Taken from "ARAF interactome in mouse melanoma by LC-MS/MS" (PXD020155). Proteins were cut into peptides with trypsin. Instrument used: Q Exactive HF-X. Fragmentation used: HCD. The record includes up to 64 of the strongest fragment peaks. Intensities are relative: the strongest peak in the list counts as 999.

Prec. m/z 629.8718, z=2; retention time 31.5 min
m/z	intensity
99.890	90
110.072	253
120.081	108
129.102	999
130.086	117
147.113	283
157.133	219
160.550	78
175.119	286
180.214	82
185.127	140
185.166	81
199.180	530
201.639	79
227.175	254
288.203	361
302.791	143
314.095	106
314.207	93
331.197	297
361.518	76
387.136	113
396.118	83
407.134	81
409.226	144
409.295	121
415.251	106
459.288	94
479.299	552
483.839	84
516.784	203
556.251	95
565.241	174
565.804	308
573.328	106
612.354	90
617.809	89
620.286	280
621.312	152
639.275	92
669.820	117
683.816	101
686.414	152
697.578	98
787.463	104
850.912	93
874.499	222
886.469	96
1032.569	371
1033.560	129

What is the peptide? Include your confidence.
LLSASTGGLKPSK
ID confidence: near certain

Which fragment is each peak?
147.113  y1
331.197  y3
459.288  y4
686.414  y7
787.463  y8
874.499  y9
1032.569  y11
516.784  y11++
227.175  b2
314.207  b3
573.328  b6
129.102  y1-H2O
130.086  y1-NH3
199.180  a2

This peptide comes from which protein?
Cytospin-B (Specc1, Q5SXY1), residues 931 to 943.

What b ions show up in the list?
b2, b3 and b6.